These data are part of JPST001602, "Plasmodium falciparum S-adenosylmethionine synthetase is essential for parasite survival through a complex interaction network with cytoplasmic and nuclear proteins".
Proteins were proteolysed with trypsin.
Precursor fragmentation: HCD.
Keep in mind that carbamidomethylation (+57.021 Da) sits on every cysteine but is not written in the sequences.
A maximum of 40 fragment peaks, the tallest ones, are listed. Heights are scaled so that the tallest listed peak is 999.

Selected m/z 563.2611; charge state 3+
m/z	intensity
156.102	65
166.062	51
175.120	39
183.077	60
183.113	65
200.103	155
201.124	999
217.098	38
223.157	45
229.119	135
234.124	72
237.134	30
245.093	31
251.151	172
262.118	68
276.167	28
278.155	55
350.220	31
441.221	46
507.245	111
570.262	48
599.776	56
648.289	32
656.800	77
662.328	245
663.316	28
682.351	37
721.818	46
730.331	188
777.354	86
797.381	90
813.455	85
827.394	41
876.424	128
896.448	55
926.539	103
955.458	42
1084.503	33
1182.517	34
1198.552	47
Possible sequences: {"DIFNNEQEKEYMK": "99%"}
PTMs: none; Formula: C73H110N18O26S; Monoisotopic mass: 1686.7559 Da; Precursor error: +3.3 ppm; Matched intensity: 52%; Bond coverage: 9 of 12; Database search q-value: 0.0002; Observed mass: 1686.761 Da
Ions assigned: a2 at 201.124, y11 2+ at 730.331, b2 at 229.119, y10 2+ at 656.800, internal FN-CO at 234.124, internal FN at 262.118, y9 2+ at 599.776, y2 at 278.155, y4 at 570.262, y9 at 1198.552, y11-NH3 2+ at 721.818, y3 at 441.221, y7 at 955.458, y6 at 827.394, y8 at 1084.503, y10-NH3 2+ at 648.289
Likely co-fragmented peptide: LHVDPENFR (2+), giving y1 at 175.120, b2 at 251.151, b3 at 350.220, y5 at 662.328, y6 at 777.354, y7 at 876.424